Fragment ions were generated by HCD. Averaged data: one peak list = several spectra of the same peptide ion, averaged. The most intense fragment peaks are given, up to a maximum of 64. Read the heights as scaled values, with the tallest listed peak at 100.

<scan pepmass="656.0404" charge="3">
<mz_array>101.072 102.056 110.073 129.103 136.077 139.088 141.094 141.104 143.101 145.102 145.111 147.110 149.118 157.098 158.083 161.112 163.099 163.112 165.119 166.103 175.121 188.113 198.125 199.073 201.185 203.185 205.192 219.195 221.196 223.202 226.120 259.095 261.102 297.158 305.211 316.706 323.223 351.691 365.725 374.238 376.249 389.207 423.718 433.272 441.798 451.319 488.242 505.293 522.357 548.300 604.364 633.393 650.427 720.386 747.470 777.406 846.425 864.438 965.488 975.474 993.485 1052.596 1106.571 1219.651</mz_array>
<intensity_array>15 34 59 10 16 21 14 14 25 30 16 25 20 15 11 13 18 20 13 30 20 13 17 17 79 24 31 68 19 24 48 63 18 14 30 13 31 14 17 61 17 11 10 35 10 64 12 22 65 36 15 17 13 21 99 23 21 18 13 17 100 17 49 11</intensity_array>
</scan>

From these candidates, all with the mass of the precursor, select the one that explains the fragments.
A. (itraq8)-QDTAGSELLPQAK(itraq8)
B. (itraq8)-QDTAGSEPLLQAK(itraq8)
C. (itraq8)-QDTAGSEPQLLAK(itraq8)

Result: A, (itraq8)-QDTAGSELLPQAK(itraq8).

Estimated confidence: 99%
Peak labels: 451.319 y1; 522.357 y2; 747.470 y4; 374.238 y4(2+); 433.272 b1; 548.300 b2; 720.386 b4; 777.406 b5; 864.438 b6; 993.485 b7; 1106.571 b8; 1219.651 b9; 633.393 y3-17; 365.725 y4-17(2+); 846.425 b6-18; 975.474 b7-18; 965.488 a7; 297.158 int. PQA; 101.072 imm(Q); 102.056 imm(E); 305.211 cleaved tag